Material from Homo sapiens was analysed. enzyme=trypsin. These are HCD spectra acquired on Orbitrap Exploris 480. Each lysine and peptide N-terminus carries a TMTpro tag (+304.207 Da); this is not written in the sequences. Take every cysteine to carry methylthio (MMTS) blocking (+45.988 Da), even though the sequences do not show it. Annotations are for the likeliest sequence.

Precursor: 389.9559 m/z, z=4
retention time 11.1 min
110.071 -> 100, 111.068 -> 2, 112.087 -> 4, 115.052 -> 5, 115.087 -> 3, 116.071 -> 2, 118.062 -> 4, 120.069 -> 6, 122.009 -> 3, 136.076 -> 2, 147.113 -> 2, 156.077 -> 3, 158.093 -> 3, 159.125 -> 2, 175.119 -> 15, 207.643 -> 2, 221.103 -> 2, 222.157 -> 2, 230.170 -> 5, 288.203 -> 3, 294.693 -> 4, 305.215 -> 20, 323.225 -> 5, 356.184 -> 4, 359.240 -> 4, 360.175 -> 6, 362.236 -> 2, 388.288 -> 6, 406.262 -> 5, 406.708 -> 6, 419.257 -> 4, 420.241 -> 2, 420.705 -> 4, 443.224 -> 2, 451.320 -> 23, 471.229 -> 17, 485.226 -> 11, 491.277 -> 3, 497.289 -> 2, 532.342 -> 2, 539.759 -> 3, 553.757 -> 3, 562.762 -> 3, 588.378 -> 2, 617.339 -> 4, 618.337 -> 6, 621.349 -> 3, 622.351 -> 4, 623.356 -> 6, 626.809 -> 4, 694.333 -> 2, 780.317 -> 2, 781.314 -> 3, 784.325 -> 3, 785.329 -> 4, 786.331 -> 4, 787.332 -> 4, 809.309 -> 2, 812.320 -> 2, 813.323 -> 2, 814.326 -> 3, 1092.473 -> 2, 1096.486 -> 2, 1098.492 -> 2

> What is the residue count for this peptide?
Its length is 7 residues.

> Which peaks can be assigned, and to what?
451.320 y1 +K; 588.378 y2 +H; 294.693 y2^2; 406.262 b1 +T; 356.184 b3^2 +CR; 420.705 b4^2 +E; 485.226 b5^2 +E; 553.757 b6^2 +H; 694.333 b3-NH3; 110.071 imm(H); 112.087 imm(R-NH3); 305.215 cleaved tag

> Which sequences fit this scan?
* TCREEHK [95%]

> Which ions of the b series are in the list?
b1, b3, b4, b5 and b6.

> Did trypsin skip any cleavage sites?
Missed after R3; count 1.

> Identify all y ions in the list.
y1 and y2.